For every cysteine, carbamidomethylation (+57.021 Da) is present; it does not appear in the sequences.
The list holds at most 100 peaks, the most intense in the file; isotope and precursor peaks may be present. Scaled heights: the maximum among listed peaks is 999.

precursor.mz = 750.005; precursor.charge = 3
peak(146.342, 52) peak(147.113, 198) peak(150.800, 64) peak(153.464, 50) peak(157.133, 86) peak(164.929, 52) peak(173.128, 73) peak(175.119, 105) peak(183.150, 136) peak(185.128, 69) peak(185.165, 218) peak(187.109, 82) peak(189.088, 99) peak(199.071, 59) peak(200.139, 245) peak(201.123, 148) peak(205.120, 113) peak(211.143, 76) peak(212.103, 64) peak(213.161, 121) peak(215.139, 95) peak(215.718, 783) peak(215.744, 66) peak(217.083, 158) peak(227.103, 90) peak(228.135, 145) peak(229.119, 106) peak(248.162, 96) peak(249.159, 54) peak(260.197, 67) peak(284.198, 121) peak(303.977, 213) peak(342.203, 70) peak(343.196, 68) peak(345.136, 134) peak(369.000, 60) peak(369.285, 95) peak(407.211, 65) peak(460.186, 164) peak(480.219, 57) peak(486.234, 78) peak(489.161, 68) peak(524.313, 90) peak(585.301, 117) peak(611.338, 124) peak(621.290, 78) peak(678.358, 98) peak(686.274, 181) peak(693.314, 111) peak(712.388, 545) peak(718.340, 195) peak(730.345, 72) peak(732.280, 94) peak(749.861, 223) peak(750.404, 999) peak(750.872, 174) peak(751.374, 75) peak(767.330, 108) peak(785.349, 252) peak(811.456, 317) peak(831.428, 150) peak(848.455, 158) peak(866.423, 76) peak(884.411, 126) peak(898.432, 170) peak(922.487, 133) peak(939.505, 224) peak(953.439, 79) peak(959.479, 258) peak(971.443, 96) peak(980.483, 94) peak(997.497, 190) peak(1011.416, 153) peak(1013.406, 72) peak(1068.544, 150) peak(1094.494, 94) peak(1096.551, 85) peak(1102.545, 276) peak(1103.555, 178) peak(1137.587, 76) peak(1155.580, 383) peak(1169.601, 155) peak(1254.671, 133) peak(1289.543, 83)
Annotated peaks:
mz,ion
147.113,y1
260.197,y2
407.211,b7-18(2+)
621.290,y5
718.340,b6
831.428,b7
959.479,b8
1011.416,y8
1289.543,y10
Hits:
* KMEDLTLQMFNM(ox)EDDMLK, 0.85
* other, 0.15
Calculated monoisotopic mass: 2246.9931 Da
Share of listed intensity explained: 10%
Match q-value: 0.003
Protein match: IKBKB interacting protein (IKBIP, A0AAA9RXF3)
Species: Bos taurus
Neutral mass: 2246.993 Da
Order not shown by the fragments: K1-T6, M9-F10, N11-E13, D14-M16

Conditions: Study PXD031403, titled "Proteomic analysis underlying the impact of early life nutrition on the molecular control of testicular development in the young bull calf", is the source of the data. The sample derives from Bos taurus. Conditions of this sample: material: testes parenchyma. The digest was prepared with trypsin. The measurements used Q Exactive as the mass spectrometer and HCD for fragmentation.